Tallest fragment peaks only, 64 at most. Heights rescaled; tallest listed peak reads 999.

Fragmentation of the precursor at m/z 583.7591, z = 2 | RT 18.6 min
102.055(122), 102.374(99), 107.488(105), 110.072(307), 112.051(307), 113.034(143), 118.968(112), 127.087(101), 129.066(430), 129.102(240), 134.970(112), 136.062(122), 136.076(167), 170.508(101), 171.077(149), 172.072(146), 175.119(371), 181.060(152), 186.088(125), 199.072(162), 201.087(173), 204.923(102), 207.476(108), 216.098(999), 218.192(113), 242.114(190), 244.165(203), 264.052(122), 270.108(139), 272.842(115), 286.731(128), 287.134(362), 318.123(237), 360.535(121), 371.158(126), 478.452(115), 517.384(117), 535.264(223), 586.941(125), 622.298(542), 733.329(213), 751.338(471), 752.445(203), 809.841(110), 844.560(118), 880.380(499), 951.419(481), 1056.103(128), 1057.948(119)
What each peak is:
| m/z | ion |
|---|---|
| 175.119 | y(1) +R |
| 535.264 | y(4) +SIC(cam) |
| 622.298 | y(5) +S |
| 751.338 | y(6) +E |
| 880.380 | y(7) +E |
| 951.419 | y(8) +A |
| 216.098 | b(2) +TN |
| 287.134 | b(3) +A |
| 318.123 | y(2)-NH3 |
| 733.329 | y(6)-H2O |
| 199.072 | b(2)-NH3 |
| 270.108 | b(3)-NH3 |
| 186.088 | int(NA) |
| 201.087 | int(AE) |
| 102.055 | immonium E |
Candidate peptides:
1. TNAEESSIC(cam)R - 99%
PTMs: carbamidomethylation on C9 | Elemental formula: C44H75N15O20S | Calculated monoisotopic mass: 1165.5034 Da | Error: +0.3 ppm | Backbone bonds with an ion: 6 of 9 | Measured neutral mass: 1165.504 Da | Order not fixed by the main ion series: T1-N2, S7-C9

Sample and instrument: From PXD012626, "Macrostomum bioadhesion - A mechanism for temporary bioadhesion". The sample material stems from Macrostomum lignano. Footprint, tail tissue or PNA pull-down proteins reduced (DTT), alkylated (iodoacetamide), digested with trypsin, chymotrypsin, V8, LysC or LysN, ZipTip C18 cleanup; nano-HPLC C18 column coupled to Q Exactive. Sample details: strain: DV1. The digesting enzyme was trypsin. Recorded with HCD fragmentation (instrument: Q Exactive).